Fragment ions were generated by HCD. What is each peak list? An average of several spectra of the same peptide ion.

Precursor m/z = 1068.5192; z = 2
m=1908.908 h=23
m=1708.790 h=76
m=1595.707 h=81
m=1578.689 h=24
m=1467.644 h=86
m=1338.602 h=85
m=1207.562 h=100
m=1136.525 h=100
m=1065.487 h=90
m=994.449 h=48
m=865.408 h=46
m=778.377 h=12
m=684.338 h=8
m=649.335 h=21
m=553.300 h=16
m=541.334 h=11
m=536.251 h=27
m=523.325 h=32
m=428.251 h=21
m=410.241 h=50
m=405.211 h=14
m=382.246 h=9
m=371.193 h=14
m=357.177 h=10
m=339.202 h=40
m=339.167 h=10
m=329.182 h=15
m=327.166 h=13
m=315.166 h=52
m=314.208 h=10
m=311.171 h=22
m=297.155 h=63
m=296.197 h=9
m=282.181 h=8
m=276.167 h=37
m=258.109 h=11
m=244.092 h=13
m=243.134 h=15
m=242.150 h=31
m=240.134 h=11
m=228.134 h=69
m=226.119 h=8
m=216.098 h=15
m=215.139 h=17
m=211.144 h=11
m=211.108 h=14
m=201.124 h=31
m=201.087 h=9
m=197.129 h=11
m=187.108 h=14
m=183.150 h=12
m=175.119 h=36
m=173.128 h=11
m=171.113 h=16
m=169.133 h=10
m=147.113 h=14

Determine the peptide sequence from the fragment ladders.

Neutral mass 2135.024 Da (precursor m/z 1068.5192, 2+).

Here is the y series, read from the C-terminus and starting from water plus a proton (19.018):
y1 175.119: +156.101 = R
y2 276.167: +101.048 = T
y3 405.211: +129.044 = E
y4 536.251: +131.040 = M
y5 649.335: +113.084 = L/I
y6 778.377: +129.042 = E
y7 865.408: +87.031 = S
y8 994.449: +129.041 = E
y9 1065.487: +71.038 = A
y10 1136.525: +71.038 = A
y11 1207.562: +71.037 = A
y12 1338.602: +131.040 = M
y13 1467.644: +129.042 = E
y14 1595.707: +128.063 = Q
y15 1708.790: +113.083 = L/I
y17 1908.908: +200.118 = tentatively L/I + S, or T + V, order unknown
Delta mass, final y ion to intact peptide (MH+): 227.12 = tentatively A + R, or L/I + N, or Q + V, order unknown

b ions, from the N-terminus, starting at a proton (1.007):
b2 228.134: +227.127 = tentatively A + R, or L/I + N, or Q + V, order unknown
b3 315.166: +87.032 = S
b4 428.251: +113.085 = L/I
b5 541.334: +113.083 = L/I

From these steps alone: <227.127>SLLQEMAAAESELMETR. I and L are not distinguished.

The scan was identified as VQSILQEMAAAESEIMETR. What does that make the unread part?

- VQ: calculated 227.127, observed 227.127
Total: 2135.024 Da calculated, 2135.024 Da from the precursor.

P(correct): 99%
Annotated peaks: 173.128 [int. SI-CO] | 175.119 [y(1)] | 201.087 [int. AE] | 201.124 [int. SI] | 211.108 [b(2)-NH3] | 215.139 [int. EI-CO] | 216.098 [int. QS] | 228.134 [b(2)] | 242.150 [int. LQ] | 243.134 [int. EI] | 258.109 [int. QE] | 276.167 [y(2)] | 296.197 [int. SIL-H2O] | 297.155 [b(3)-H2O] | 311.171 [int. QSI-H2O] | 314.208 [int. SIL] | 315.166 [b(3)] | 329.182 [int. QSI] | 371.193 [int. LQE] | 405.211 [y(3)] | 410.241 [b(4)-H2O] | 428.251 [b(4)] | 523.325 [b(5)-H2O] | 536.251 [y(4)] | 541.334 [b(5)] | 649.335 [y(5)] | 778.377 [y(6)] | 865.408 [y(7)] | 994.449 [y(8)] | 1065.487 [y(9)] | 1136.525 [y(10)] | 1207.562 [y(11)] | 1338.602 [y(12)] | 1467.644 [y(13)] | 1578.689 [y(14)-NH3] | 1595.707 [y(14)] | 1708.790 [y(15)] | 1908.908 [y(17)]